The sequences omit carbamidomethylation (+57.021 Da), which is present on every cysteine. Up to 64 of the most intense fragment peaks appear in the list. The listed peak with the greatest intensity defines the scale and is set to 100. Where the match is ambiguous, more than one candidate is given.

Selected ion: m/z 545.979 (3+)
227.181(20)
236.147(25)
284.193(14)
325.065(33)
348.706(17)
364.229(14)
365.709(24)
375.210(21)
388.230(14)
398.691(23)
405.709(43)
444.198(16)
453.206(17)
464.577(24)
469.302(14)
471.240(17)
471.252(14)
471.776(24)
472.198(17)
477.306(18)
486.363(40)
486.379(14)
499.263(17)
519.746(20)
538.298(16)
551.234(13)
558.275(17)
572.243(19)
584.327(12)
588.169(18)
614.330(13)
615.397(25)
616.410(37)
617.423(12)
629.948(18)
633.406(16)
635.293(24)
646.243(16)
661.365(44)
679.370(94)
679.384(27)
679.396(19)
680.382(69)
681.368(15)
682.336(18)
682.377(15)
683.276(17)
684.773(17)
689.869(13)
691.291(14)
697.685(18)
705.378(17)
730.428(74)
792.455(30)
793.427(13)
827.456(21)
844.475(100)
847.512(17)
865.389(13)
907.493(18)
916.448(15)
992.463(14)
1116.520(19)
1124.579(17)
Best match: LIHLSDLNDELLLK
Estimated confidence: secure
Backbone bonds with an ion: 8 of 13 | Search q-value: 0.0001 | Protein: Probable ATP-dependent RNA helicase DDX60 (DDX60, Q8IY21) | Peptide ends: one end was not made by the enzyme | Order taken from the database: S5-D6, L11-K14
Fragment matches:
b3 364.229
internal HLSD 453.206
internal ELLL 469.302
internal DELL 471.240
internal LNDE 472.198
b4 477.306
y4 486.363
y5 615.397
b6-H2O 661.365
b6 679.384
y12++ 705.378
y6 730.428
b7 792.455
y7-NH3 827.456
y7 844.475

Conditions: Material from Homo sapiens was analysed. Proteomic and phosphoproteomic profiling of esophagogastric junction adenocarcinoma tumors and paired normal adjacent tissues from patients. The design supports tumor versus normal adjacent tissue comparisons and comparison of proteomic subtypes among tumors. Sample details: material: esophagogastric junction tissue. The peptides result from digestion with trypsin. These spectra were measured on autoflex.